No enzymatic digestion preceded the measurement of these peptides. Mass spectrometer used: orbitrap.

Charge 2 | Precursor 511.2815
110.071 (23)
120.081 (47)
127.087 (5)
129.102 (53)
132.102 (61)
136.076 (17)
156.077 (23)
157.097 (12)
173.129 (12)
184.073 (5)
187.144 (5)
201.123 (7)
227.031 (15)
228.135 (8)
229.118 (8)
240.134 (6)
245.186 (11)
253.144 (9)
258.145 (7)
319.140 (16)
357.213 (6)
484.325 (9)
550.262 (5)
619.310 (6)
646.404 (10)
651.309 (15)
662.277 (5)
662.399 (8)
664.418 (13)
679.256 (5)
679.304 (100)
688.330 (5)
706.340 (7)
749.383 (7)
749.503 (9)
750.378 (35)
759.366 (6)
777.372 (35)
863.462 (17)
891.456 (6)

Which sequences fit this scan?
KEVFDSAIL
Probability: 99%
Other possibilities: none found

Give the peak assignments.
| m/z | ion |
|---|---|
| 132.102 | y(1)+ +L |
| 245.186 | y(2)+ +I |
| 258.145 | b(2)+ +KE |
| 357.213 | b(3)+ +V |
| 619.310 | b(5)+ +FD |
| 706.340 | b(6)+ +S |
| 777.372 | b(7)+ +A |
| 240.134 | b(2)-H2O+ |
| 688.330 | b(6)-H2O+ |
| 759.366 | b(7)-H2O+ |
| 749.383 | a(7)+ |
| 120.081 | immonium F |

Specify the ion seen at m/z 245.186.
That peak, m/z 245.186, is y(2)+: the last 2 residues (IL), charge 1+.

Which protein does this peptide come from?
Rho-related GTP-binding protein RhoV (RHOV, Q96L33), residues 195 to 203.

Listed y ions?
y1 and y2.

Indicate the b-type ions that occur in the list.
b2, b3, b5, b6 and b7.